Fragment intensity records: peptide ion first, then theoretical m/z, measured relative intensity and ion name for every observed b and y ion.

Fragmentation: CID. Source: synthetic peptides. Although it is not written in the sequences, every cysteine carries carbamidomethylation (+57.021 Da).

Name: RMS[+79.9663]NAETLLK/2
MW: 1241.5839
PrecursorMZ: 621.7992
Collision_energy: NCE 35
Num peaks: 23
260.197 28 y2
288.149 38 b2
302.189 2 y5^2
373.281 23 y3
385.139 2 b6^2
394.729 5 y7^2
435.662 81 b7^2
455.147 5 b3
474.329 77 y4
478.228 5 y8^2
492.204 9 b8^2
548.746 21 b9^2
569.190 10 b4
603.371 100 y5
640.227 11 b5
674.408 18 y6
769.270 48 b6
788.451 46 y7
870.318 58 b7
955.450 33 y8
983.402 31 b8
1086.490 4 y9
1096.486 56 b9

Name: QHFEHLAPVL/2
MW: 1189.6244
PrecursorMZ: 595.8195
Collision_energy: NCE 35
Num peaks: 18
231.170 9 y2
266.125 1 b2
328.223 100 y3
399.260 13 y4
413.193 1 b3
432.212 2 b7^2
480.738 14 b8^2
512.344 3 y5
530.272 60 b9^2
531.790 2 y9^2
542.236 1 b4
649.403 2 y6
679.295 2 b5
778.446 2 y7
792.379 9 b6
863.416 68 b7
925.514 10 y8
1062.573 3 y9

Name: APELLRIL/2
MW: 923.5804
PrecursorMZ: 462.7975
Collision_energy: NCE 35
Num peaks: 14
169.097 9 b2
245.186 7 y2
298.140 12 b3
340.708 11 b6^2
397.250 19 b7^2
401.287 18 y3
411.224 11 b4
427.279 100 y7^2
514.371 30 y4
524.308 7 b5
627.455 25 y5
680.409 12 b6
756.498 28 y6
793.493 9 b7

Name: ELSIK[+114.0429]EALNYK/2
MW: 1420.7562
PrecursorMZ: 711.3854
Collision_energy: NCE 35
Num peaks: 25
243.134 5 b2
310.176 28 y2
330.166 5 b3
407.719 3 b6^2
424.219 55 y3
443.250 25 b4
490.264 38 y7^2
499.779 1 b8^2
537.303 34 y4
546.806 43 y8^2
556.801 14 b9^2
590.322 100 y9^2
608.340 43 y5
638.333 2 b10^2
646.864 15 y10^2
685.388 16 b5
737.383 78 y6
814.430 7 b6
885.468 10 b7
979.521 83 y7
998.552 22 b8
1092.605 12 y8
1112.595 10 b9
1179.637 19 y9
1275.658 8 b10

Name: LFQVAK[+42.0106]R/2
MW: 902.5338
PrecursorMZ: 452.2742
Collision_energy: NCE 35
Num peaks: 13
175.119 6 y1
261.160 38 b2
322.198 52 y5^2
345.224 22 y2
389.218 52 b3
395.732 16 y6^2
416.262 72 y3
488.287 32 b4
515.330 78 y4
559.324 13 b5
643.389 100 y5
729.429 6 b6
790.457 4 y6

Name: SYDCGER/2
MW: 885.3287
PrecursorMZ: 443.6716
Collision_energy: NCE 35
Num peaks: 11
175.119 3 y1
251.103 24 b2
304.162 1 y2
318.624 2 y5^2
361.183 7 y3
366.130 10 b3
400.156 7 y6^2
521.214 15 y4
526.160 2 b4
636.241 100 y5
712.224 2 b6

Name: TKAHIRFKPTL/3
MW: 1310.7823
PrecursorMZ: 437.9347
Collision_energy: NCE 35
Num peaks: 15
230.150 5 b2
233.150 1 y2
301.187 1 b3
330.202 6 y3
354.219 2 b6^2
381.237 2 y6^2
427.753 1 b7^2
491.801 6 b8^2
506.309 14 y8^2
540.327 5 b9^2
541.827 100 y9^2
551.330 1 b5
590.851 8 b10^2
605.875 12 y10^2
761.467 2 y6

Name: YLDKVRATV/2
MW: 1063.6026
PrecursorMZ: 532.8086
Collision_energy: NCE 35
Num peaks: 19
219.134 5 y2
277.155 20 b2
337.221 13 y6^2
388.227 6 b6^2
392.182 18 b3
394.735 46 y7^2
423.745 5 b7^2
446.272 32 y4
451.277 28 y8^2
474.269 18 b8^2
520.277 4 b4
545.341 59 y5
619.345 9 b5
673.436 41 y6
775.446 4 b6
788.462 100 y7
846.483 5 b7
901.547 4 y8
947.531 2 b8

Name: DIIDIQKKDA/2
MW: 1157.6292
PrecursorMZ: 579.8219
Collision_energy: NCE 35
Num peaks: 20
205.082 5 y2
229.118 28 b2
333.177 10 y3
342.202 11 b3
351.711 10 y6^2
409.224 15 y7^2
457.229 41 b4
461.272 14 y4
465.766 100 y8^2
477.785 8 b8^2
522.308 59 y9^2
535.298 62 b9^2
570.313 50 b5
589.330 6 y5
698.372 5 b6
702.414 35 y6
817.441 50 y7
826.467 4 b7
930.525 27 y8
954.562 12 b8

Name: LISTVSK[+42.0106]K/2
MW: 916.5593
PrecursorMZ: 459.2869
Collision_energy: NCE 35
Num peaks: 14
147.113 2 y1
227.175 25 b2
314.207 5 b3
317.218 2 y2
346.203 2 y6^2
402.745 4 y7^2
404.250 11 y3
415.255 4 b4
503.319 18 y4
514.324 4 b5
604.366 8 y5
691.398 100 y6
771.461 2 b7
804.483 2 y7